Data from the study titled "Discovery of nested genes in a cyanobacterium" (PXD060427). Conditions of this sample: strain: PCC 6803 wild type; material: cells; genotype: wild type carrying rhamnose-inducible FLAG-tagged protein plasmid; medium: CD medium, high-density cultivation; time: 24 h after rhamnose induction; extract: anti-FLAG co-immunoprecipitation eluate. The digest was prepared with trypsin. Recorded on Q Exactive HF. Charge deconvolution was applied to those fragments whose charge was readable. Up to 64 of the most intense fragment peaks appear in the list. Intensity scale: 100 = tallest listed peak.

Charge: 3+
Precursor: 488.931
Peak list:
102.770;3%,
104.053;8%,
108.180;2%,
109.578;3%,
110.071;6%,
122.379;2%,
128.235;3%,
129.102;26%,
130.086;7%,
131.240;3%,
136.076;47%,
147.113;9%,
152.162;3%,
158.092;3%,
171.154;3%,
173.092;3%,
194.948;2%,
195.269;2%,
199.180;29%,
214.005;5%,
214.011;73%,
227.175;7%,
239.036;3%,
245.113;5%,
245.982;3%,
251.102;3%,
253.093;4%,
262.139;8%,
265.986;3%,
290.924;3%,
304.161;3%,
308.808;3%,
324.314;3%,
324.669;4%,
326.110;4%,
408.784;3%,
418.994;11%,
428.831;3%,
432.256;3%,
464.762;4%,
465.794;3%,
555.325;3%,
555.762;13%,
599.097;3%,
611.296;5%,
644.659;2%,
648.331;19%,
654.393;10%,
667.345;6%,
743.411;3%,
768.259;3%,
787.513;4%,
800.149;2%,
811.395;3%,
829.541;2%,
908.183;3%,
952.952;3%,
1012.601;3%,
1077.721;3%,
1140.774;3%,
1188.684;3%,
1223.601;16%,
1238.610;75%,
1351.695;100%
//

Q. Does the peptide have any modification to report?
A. No modifications to list.

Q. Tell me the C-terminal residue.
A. K (lysine).

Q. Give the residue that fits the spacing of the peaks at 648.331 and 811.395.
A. Between the peaks lies a gap of 163.064, matching tyrosine (Y), for which the residue mass is 163.063.

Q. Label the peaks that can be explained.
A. 147.113 [y1 +K] | 432.256 [y3 +RE] | 648.331 [y5 +SE] | 324.669 [y5^2] | 811.395 [y6 +Y] | 1238.610 [y10] | 1351.695 [y11 +L] | 227.175 [b2 +IL] | 555.325 [b5 +GRD] | 654.393 [b6 +V] | 129.102 [y1-H2O] | 130.086 [y1-NH3] | 611.296 [y10-NH3^2] | 667.345 [y11-H2O^2] | 199.180 [a2] | 251.102 [internal YS] | 136.076 [immonium Y]

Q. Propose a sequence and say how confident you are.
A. ILGRDVYSEREK
Confidence in the match: 99%

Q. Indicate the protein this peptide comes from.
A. Phycobilisome rod-core linker polypeptide CpcG (cpcG, P73093), residues 111 to 122.